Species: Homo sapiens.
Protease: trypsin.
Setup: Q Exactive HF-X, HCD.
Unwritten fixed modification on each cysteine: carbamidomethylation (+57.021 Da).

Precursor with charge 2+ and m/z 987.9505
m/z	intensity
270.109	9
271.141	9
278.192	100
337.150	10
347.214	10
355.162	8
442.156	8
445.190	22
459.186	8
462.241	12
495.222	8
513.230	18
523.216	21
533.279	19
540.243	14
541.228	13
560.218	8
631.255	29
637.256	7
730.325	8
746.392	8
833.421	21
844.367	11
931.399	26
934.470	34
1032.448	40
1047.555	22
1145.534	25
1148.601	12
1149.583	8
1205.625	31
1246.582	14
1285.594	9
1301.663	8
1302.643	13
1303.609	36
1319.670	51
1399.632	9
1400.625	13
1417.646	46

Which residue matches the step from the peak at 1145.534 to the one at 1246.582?
The interval measures 101.048 and matches threonine (T), residue mass 101.048.

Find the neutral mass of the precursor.
The value is 1973.886 Da, the product of (m/z − 1.00728) and 2.

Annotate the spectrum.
{"y(2) +PR[+6.0201]": 278.192, "y(3) +S[+79.9663]": 445.190, "y(4) +D": 560.218, "y(5) +A": 631.255, "y(6) +V": 730.325, "y(7) +N": 844.367, "y(8) +S": 931.399, "y(9) +T": 1032.448, "y(10) +L": 1145.534, "y(11) +T": 1246.582, "y(12) +G": 1303.609, "y(13) +N": 1417.646, "b(5)": 459.186, "y(3)-H3PO4": 347.214, "y(4)-H3PO4": 462.241, "y(5)-H3PO4": 533.279, "y(7)-H3PO4": 746.392, "y(8)-H3PO4": 833.421, "y(9)-H3PO4": 934.470, "y(10)-H3PO4": 1047.555, "y(11)-H3PO4": 1148.601, "y(12)-H3PO4": 1205.625, "y(12)-H2O": 1285.594, "y(13)-H3PO4": 1319.670, "y(13)-H2O": 1399.632, "y(13)-NH3": 1400.625, "b(3)-H2O": 270.109, "b(5)-NH3": 442.156, "b(6)-H2O": 540.243, "b(6)-NH3": 541.228, "int NGV": 271.141}

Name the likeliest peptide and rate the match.
1) GTENGVNGTLTSNVADS[+79.9663]PR[+6.0201], very high

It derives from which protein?
Translocating chain-associated membrane protein 1 (TRAM1, Q15629), residues 349 to 367.

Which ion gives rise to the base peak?
m/z: 278.192 | Ion: y(2) | Description: the last 2 residues (PR), charge 1+

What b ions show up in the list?
b5.

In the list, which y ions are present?
y2, y3, y4, y5, y6, y7, y8, y9, y10, y11, y12 and y13.